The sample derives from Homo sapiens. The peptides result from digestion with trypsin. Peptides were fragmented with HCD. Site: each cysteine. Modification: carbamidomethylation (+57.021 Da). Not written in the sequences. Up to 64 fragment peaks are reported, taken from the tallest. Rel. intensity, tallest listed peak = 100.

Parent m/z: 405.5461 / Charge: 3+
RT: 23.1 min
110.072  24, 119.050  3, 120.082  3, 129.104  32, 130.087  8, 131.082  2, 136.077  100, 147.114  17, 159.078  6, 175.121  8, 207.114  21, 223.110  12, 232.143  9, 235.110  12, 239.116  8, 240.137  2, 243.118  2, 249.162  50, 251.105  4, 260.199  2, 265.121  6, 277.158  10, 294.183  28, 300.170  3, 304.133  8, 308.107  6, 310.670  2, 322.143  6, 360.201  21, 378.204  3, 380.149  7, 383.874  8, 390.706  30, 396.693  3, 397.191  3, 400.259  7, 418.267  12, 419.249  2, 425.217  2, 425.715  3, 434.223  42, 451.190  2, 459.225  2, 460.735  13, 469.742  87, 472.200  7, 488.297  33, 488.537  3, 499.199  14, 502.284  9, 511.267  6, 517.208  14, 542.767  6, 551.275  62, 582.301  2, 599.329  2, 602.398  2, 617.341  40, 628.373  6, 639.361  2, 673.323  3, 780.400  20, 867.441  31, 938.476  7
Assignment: LYASYEKQGR - 99%
Modified residues: none | Elemental formula: C54H83N15O17 | Calculated mass: 1213.6091 Da | Error: +6.0 ppm | Explained intensity: 71% | Bonds covered: 9 of 9 | Protein: Ribonucleoside-diphosphate reductase large subunit (RRM1, P23921) | Residues: 370-379 | Protein's organism: Homo sapiens | Neutral mass: 1213.616 Da
Fragment matches:
- internal-AS-CO, 131.082
- imm. Y, 136.077
- internal-AS, 159.078
- y1, 175.121
- internal-YA-CO, 207.114
- internal-SY-CO, 223.110
- y2, 232.143
- internal-YA, 235.110
- a2, 249.162
- internal-SY, 251.105
- b2, 277.158
- y5-H2O(2+), 300.170
- internal-YAS-H2O, 304.133
- internal-YAS, 322.143
- y3, 360.201
- internal-SYE, 380.149
- y6(2+), 390.706
- y7-H2O(2+), 425.217
- y7(2+), 434.223
- y8-H2O(2+), 460.735
- y8(2+), 469.742
- y4, 488.297
- y9(2+), 551.275
- y5-H2O, 599.329
- y5, 617.341
- y6, 780.400
- y7, 867.441
- y8, 938.476